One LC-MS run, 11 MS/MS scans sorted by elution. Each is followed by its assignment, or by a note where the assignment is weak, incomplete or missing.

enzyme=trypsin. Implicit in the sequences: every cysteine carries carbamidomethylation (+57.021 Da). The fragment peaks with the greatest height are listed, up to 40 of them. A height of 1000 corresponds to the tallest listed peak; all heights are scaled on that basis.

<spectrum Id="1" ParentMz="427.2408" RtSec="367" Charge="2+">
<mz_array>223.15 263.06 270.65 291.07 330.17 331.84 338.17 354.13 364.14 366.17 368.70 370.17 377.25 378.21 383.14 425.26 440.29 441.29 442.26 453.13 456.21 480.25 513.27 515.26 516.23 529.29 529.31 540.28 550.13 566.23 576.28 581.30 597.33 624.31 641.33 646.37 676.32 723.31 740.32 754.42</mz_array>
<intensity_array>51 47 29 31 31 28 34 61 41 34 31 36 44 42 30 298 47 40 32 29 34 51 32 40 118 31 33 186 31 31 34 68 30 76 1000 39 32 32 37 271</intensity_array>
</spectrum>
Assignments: -
Proposed peptide: no confident match

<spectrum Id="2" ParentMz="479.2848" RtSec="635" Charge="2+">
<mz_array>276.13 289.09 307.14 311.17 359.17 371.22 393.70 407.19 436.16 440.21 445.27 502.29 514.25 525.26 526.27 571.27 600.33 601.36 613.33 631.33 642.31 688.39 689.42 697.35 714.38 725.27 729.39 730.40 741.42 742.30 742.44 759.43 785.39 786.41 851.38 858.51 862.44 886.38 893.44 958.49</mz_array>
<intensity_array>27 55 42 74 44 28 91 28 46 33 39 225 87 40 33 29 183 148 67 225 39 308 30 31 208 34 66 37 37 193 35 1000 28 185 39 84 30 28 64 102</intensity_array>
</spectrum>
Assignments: [(445.27, "y4"), (502.29, "y5"), (601.36, "y6"), (688.39, "y7"), (759.43, "y8"), (858.51, "y9"), (741.42, "y8-H2O"), (371.22, "y8-H2O^2+")]
Proposed peptide: VVASVGQAVK
How sure: almost certain, 98%
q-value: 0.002

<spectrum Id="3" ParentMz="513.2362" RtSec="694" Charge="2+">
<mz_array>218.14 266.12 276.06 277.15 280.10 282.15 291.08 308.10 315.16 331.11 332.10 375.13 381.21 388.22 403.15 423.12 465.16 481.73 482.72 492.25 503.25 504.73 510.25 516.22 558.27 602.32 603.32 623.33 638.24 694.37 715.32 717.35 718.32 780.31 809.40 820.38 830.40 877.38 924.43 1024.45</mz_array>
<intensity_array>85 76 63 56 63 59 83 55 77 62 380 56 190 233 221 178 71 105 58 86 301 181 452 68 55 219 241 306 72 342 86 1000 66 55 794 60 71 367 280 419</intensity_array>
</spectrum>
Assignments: [(381.21, "y3"), (510.25, "y4"), (623.33, "y5"), (694.37, "y6"), (809.40, "y7"), (924.43, "y8"), (332.10, "b3"), (403.15, "b4"), (516.22, "b5"), (492.25, "y4-H2O"), (504.73, "precursor-NH3^2+")]
Proposed peptide: TDDAIEYAK
How sure: almost certain, 98%
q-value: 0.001

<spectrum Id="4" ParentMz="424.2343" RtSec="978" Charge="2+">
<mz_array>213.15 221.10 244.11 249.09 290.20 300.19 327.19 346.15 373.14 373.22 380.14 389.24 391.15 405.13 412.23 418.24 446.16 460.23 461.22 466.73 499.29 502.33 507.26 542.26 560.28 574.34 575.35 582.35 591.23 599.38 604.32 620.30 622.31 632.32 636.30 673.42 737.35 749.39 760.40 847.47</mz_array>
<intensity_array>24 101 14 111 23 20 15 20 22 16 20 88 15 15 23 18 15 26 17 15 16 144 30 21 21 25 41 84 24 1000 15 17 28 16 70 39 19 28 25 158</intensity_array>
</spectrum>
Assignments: -
Proposed peptide: no peptide assigned

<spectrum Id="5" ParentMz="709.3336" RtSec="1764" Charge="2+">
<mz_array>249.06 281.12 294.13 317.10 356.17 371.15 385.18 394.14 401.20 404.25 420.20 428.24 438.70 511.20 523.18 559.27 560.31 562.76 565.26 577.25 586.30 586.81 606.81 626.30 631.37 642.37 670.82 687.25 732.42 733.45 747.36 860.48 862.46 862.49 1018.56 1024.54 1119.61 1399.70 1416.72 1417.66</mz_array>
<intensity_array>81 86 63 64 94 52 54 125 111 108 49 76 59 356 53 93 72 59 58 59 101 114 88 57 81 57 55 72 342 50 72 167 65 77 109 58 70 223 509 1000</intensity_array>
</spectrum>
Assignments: [(732.42, "y7"), (1024.54, "y9"), (586.30, "y10^2+"), (394.14, "b3"), (586.81, "y10^2+ 13C")]
Proposed peptide: MDFYEGTLEGKK
How sure: about even, 60%

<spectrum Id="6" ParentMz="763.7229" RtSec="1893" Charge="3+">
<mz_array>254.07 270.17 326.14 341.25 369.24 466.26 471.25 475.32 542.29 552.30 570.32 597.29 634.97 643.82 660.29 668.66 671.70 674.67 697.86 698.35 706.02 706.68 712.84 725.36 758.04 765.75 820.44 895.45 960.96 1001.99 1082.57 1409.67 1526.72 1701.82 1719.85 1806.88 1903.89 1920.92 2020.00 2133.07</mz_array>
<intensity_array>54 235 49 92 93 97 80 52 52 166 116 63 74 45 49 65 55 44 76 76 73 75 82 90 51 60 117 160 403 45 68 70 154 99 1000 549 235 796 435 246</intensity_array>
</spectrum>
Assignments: -
Proposed peptide: no reliable match

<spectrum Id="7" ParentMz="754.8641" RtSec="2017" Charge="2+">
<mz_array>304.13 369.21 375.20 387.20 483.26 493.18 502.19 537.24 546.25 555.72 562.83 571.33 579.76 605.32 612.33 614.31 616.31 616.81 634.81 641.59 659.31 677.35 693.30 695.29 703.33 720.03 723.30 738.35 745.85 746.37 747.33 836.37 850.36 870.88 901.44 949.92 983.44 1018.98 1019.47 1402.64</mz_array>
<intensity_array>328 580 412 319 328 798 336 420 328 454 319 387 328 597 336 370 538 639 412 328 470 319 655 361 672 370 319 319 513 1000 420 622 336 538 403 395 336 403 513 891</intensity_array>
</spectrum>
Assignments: -
Proposed peptide: none found

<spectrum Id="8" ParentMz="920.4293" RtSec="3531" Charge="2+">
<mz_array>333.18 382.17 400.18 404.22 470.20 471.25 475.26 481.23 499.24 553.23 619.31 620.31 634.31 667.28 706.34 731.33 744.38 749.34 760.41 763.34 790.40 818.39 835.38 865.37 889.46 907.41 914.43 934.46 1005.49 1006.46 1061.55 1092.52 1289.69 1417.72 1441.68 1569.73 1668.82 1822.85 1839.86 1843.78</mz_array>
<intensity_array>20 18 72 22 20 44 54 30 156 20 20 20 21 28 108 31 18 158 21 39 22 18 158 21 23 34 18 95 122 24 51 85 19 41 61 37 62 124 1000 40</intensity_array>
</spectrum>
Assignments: -
Proposed peptide: no peptide assigned

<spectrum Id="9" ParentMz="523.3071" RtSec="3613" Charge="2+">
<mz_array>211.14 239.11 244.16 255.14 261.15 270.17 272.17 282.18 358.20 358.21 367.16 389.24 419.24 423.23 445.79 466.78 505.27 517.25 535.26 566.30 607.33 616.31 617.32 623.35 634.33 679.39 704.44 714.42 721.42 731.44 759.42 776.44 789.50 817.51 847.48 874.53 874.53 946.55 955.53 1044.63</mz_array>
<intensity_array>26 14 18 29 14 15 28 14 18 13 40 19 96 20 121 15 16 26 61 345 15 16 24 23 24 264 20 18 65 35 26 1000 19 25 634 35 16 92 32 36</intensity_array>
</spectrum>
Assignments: [(272.17, "y2"), (419.24, "y3"), (566.30, "y4"), (679.39, "y5"), (776.44, "y6"), (847.48, "y7"), (946.55, "y8"), (255.14, "y2-NH3"), (759.42, "y6-NH3"), (358.21, "int PLF"), (505.27, "int PLFF")]
Proposed peptide: VVAPLFFPR
How sure: almost certain, 99%
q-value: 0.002

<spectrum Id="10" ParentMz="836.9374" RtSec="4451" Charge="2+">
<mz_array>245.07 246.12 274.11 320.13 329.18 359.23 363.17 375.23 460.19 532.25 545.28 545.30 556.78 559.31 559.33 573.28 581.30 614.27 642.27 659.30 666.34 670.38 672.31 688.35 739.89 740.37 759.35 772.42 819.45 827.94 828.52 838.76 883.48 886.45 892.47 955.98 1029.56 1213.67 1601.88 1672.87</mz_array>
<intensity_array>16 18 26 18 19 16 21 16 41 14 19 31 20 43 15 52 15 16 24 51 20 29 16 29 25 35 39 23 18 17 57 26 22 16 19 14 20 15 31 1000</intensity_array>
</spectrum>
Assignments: [(359.23, "y3"), (559.31, "y5"), (688.35, "y6"), (1029.56, "y9"), (1213.67, "y11"), (460.19, "b4"), (573.28, "b5"), (759.35, "b7"), (545.28, "a5"), (827.94, "precursor-H2O^2+")]
Proposed peptide: TDKDIADLIEAELAR
How sure: highly likely, 90%
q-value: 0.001

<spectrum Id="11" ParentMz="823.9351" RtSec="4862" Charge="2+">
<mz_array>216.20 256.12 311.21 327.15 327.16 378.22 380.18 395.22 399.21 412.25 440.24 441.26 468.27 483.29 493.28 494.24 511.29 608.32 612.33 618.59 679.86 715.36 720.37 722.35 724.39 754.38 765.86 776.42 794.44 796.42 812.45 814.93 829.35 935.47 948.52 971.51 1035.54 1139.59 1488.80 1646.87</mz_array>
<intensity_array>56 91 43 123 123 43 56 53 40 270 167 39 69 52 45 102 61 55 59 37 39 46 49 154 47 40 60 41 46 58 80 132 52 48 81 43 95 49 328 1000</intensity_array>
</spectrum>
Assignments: -
Proposed peptide: no peptide assigned